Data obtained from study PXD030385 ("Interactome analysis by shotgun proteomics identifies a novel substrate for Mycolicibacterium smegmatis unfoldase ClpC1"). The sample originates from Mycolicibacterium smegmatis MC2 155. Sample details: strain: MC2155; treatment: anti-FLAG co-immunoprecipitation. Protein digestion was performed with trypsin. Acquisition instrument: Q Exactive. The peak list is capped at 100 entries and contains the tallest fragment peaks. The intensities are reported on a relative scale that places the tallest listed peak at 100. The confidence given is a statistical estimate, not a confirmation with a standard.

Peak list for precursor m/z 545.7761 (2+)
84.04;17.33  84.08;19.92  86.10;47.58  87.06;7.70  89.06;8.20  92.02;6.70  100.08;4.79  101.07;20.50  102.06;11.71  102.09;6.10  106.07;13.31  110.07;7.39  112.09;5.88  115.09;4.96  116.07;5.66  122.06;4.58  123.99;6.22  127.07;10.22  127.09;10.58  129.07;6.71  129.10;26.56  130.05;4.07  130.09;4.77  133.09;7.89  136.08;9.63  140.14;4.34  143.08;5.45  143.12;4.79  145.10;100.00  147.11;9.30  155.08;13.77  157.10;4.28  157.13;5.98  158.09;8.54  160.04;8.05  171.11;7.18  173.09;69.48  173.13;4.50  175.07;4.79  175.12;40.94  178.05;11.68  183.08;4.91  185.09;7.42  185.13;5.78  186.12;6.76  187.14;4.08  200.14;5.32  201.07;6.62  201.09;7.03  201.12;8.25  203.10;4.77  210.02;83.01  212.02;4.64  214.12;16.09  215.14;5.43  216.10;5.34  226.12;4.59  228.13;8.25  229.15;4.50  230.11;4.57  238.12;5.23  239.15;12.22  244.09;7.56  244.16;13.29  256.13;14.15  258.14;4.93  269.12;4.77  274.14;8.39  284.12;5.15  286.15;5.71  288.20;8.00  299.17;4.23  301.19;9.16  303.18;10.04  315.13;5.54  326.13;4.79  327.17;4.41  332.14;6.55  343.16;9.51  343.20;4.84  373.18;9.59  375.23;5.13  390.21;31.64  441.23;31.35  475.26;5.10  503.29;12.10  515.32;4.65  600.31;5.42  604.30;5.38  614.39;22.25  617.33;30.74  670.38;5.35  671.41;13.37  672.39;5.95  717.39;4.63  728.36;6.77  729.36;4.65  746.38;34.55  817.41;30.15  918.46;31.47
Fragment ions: 175.12 (y1), 303.18 (y2), 390.21 (y3), 503.29 (y4), 617.33 (y5), 746.38 (y6), 817.41 (y7), 918.46 (y8), 173.09 (b2), 274.14 (b3), 158.09 (y1-17), 286.15 (y2-17), 373.18 (y3-17), 600.31 (y5-17), 728.36 (y6-18), 729.36 (y6-17), 155.08 (b2-18), 256.13 (b3-18), 327.17 (b4-18), 145.10 (a2), 173.13 (IS-28 internal), 183.08 (AE-18 internal), 200.14 (NI-28 internal), 201.09 (AE internal), 201.12 (IS internal), 216.10 (SQ internal), 228.13 (NI internal), 244.09 (EN internal), 315.13 (AEN internal), 84.04 (imm. E-18), 86.10 (imm. L/I), 87.06 (imm. N), 101.07 (imm. Q), 102.06 (imm. E), 112.09 (imm. R-17)
Ranked matches:
* TATAENISQR 99%
Formula: C43H75N15O18 | Precursor mass error: -3.5 ppm | Matched intensity: 52% | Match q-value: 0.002 | Protein: ATP-dependent RNA helicase DeaD (deaD, A0R2A4) | Location: 229-238 | Species: Mycolicibacterium smegmatis | Residues whose order the peaks leave open: T1-A2